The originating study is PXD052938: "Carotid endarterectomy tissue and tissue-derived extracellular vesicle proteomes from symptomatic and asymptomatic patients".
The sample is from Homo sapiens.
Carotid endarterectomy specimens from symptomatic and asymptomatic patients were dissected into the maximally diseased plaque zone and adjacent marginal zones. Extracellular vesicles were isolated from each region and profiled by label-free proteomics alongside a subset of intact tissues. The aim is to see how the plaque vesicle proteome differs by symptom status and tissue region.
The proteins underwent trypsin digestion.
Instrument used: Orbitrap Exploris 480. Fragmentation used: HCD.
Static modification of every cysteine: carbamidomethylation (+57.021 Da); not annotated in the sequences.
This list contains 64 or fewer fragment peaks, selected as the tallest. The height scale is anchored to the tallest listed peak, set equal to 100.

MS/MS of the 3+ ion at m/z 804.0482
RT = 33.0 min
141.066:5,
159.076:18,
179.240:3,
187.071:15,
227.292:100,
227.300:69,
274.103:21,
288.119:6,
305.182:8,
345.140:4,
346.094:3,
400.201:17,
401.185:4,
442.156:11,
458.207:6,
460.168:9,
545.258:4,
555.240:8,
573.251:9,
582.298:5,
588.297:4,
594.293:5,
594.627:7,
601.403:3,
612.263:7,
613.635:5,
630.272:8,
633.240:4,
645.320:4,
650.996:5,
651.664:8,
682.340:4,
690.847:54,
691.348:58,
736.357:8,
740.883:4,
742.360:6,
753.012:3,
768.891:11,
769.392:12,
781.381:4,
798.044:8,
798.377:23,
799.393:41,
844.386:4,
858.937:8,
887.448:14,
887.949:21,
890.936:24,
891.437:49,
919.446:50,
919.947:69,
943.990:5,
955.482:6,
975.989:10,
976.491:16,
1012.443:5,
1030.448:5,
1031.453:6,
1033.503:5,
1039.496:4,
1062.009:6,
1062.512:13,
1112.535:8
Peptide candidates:
* GETGDLGPM[+15.9949]GVPGRDGVPGGPGETGK 0.99
Mods: oxidation on M9 | Molecular formula: C99H160N30O38S | Calculated mass: 2409.1231 Da | Error: -0.1 ppm | Species: Homo sapiens | Order taken from the database: G1-E2, P8-M9, G10-V11, P12-D15, G16-V17, P18-G19, P21-E23, T24-K26
Fragment annotation:
141.066:5 <none>,
159.076:18 <a2+>,
179.240:3 <none>,
187.071:15 <b2+>,
227.292:100 <none>,
227.300:69 <none>,
274.103:21 <internal TGD>,
288.119:6 <b3+>,
305.182:8 <y3+>,
345.140:4 <b4+>,
346.094:3 <none>,
400.201:17 <y9++>,
401.185:4 <internal PM[+15.9949]GV>,
442.156:11 <b5-H2O+>,
458.207:6 <none>,
460.168:9 <b5+>,
545.258:4 <a6+>,
555.240:8 <b6-H2O+>,
573.251:9 <b6+>,
582.298:5 <internal PGRDGV>,
588.297:4 <y6+>,
594.293:5 <none>,
594.627:7 <none>,
601.403:3 <none>,
612.263:7 <b7-H2O+>,
613.635:5 <none>,
630.272:8 <b7+>,
633.240:4 <none>,
645.320:4 <y7+>,
650.996:5 <none>,
651.664:8 <none>,
682.340:4 <none>,
690.847:54 <y15++>,
691.348:58 <y15++ 13C>,
736.357:8 <none>,
740.883:4 <none>,
742.360:6 <none>,
753.012:3 <none>,
768.891:11 <y17++>,
769.392:12 <y17++ 13C>,
781.381:4 <y9-H2O+>,
798.044:8 <prec-H2O+++>,
798.377:23 <prec-NH3+++>,
799.393:41 <y9+>,
844.386:4 <none>,
858.937:8 <y19-CH4SO++>,
887.448:14 <y20-CH4SO++>,
887.949:21 <y20-CH4SO++ 13C>,
890.936:24 <y19++>,
891.437:49 <y19++ 13C>,
919.446:50 <y20++>,
919.947:69 <y20++ 13C>,
943.990:5 <y21-CH4SO++>,
955.482:6 <y11+>,
975.989:10 <y21++>,
976.491:16 <y21++ 13C>,
1012.443:5 <b11-H2O+>,
1030.448:5 <b11+>,
1031.453:6 <b11+ 13C>,
1033.503:5 <y22++>,
1039.496:4 <none>,
1062.009:6 <y23++>,
1062.512:13 <y23++ 13C>,
1112.535:8 <y24++>